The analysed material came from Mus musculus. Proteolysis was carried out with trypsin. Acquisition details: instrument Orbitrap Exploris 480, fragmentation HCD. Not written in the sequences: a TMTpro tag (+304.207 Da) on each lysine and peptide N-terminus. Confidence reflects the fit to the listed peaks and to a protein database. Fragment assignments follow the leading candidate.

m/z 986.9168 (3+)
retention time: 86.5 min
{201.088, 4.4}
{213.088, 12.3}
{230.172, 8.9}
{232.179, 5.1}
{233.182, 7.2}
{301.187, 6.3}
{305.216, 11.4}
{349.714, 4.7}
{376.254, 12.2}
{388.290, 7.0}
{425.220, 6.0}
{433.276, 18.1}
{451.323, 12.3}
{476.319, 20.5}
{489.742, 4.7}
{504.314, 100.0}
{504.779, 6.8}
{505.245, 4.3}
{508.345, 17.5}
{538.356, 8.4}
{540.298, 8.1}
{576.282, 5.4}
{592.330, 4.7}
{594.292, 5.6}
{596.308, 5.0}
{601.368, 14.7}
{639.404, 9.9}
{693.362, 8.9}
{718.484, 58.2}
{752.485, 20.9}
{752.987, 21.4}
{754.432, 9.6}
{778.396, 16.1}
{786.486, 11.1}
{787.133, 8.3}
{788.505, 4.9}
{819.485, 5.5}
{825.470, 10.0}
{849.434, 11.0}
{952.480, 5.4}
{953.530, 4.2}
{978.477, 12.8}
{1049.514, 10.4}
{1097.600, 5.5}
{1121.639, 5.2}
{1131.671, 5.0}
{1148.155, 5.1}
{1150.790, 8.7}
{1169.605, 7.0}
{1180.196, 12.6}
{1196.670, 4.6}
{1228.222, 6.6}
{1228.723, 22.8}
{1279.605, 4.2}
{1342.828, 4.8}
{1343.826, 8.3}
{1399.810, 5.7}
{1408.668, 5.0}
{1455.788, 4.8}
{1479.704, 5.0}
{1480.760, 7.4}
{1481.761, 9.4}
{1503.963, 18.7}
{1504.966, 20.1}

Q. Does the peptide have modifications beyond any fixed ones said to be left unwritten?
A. None to report.

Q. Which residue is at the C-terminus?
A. Lysine, K.

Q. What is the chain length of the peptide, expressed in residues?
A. It contains 22 residues.

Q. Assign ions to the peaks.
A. tag ion at 305.216; b1 at 376.254; internal APQQ at 425.220; b2 at 433.276; y1 at 451.323; a3 at 476.319; b3 at 504.314; y2 at 508.345; b4 at 601.368; y4 at 718.484; y8 2+ at 752.485; y8 2+ 13C at 752.987; internal PQQK at 786.486; b10 at 1097.600; y5 at 1150.790; b11 at 1196.670; y19 2+ at 1228.222; b14 at 1455.788; y8 at 1503.963; y8 13C at 1504.966

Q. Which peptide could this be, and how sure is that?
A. AGAPPPSGSAVSTAPQQKPIGK - confident, 99%

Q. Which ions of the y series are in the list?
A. y1, y2, y4, y5, y8 and y19.

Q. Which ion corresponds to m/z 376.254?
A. m/z: 376.254 | Ion: b1 | Description: the first residue (A), charge 1+